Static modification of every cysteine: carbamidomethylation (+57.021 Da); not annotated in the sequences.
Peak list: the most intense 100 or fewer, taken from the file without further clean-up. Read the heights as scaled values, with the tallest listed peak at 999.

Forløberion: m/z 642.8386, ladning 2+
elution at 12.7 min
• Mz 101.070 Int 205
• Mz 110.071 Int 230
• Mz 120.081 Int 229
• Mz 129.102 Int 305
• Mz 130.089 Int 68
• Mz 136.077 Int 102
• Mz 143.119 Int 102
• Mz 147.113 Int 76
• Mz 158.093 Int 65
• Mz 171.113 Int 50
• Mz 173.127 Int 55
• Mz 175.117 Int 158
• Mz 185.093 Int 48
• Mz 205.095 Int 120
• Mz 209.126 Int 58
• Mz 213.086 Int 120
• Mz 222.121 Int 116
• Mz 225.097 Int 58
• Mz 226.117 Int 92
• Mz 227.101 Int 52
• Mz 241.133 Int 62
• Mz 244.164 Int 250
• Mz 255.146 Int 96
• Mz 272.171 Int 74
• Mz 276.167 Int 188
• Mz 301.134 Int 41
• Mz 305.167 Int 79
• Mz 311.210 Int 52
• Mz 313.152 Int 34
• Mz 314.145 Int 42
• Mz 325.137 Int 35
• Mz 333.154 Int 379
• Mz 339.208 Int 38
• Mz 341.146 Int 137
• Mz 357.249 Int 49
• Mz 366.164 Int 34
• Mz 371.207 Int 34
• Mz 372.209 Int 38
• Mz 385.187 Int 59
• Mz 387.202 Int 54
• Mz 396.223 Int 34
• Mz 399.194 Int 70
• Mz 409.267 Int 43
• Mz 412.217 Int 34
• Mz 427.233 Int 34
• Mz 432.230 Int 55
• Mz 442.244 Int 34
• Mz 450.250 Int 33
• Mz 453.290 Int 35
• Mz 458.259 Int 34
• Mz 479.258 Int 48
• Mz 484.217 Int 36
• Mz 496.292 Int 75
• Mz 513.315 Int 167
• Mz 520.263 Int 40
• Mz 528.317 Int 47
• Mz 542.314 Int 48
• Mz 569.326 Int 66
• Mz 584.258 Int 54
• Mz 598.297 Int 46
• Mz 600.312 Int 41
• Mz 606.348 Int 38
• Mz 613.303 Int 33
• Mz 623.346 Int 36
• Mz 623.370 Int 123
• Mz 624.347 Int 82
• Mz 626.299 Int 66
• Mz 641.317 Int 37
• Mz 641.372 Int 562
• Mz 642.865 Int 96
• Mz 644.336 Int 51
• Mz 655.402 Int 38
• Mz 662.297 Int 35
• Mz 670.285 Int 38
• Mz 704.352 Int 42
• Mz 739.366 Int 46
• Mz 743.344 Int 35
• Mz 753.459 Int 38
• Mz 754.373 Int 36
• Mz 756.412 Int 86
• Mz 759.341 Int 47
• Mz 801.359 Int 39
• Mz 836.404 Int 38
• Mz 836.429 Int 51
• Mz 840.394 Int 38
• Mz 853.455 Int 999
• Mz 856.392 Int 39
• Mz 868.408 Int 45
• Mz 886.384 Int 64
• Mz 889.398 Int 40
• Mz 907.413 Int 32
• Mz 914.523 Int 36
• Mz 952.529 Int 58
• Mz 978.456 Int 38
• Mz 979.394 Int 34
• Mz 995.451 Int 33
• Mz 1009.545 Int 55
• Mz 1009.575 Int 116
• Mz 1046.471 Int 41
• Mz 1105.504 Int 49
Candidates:
- FGQVPDQPAGLR	99%
PTMs: none; Mass error: +0.3 ppm; Intensity explained: 37%; Neutral mass: 1283.663 Da
Interpreted peaks: 101.070: Imm-Q, 120.081: Imm-F, 158.093: y1-NH3, 175.117: y1, 205.095: b2, 226.117: internal PAG, 305.167: a3, 333.154: b3, 341.146: internal PDQ, 427.233: y8²⁺, 432.230: b4, 496.292: y5-NH3, 513.315: y5, 624.347: y6-NH3, 626.299: b6-H2O, 739.366: y7-NH3, 756.412: y7, 836.429: y8-NH3, 853.455: y8, 952.529: y9

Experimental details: The sample under study is from Bos taurus. Digestion of the proteins employed trypsin. Which instrument? TripleTOF 5600.